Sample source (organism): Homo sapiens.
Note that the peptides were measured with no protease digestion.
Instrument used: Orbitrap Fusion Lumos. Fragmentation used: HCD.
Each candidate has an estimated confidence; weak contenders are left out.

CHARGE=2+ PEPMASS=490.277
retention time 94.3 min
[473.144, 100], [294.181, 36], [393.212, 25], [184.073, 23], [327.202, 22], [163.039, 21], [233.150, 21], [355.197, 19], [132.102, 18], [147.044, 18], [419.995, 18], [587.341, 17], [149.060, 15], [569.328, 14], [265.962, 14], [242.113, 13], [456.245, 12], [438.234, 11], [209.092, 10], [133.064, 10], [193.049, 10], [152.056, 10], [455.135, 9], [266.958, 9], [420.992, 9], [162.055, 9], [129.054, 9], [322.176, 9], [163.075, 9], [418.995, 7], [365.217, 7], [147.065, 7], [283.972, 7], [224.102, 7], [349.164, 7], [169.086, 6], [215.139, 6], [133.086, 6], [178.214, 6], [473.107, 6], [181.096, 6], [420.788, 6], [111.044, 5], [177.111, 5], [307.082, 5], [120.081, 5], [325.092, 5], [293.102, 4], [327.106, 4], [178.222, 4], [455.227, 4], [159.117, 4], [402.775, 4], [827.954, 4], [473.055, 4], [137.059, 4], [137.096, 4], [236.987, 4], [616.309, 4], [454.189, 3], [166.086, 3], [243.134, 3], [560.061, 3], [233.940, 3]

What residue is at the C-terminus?
Leucine or isoleucine, written L/I.

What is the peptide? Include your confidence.
(pyro)-QPLAPSGLTL
How sure: high

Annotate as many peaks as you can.
a3 (294.181); b4 (393.212); y2 (233.150); int(PSGL) (355.197); y1 (132.102); y6 (587.341); y6-H2O (569.328); int(PSG) (242.113); int(PSGLT) (456.245); b2 (209.092); b3 (322.176); a4 (365.217); int(PSG-H2O) (224.102); y2-H2O (215.139); a2 (181.096); b7-H2O (616.309)

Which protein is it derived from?
Rhomboid domain-containing protein 2 (RHBDD2, Q6NTF9), residues 41 to 50.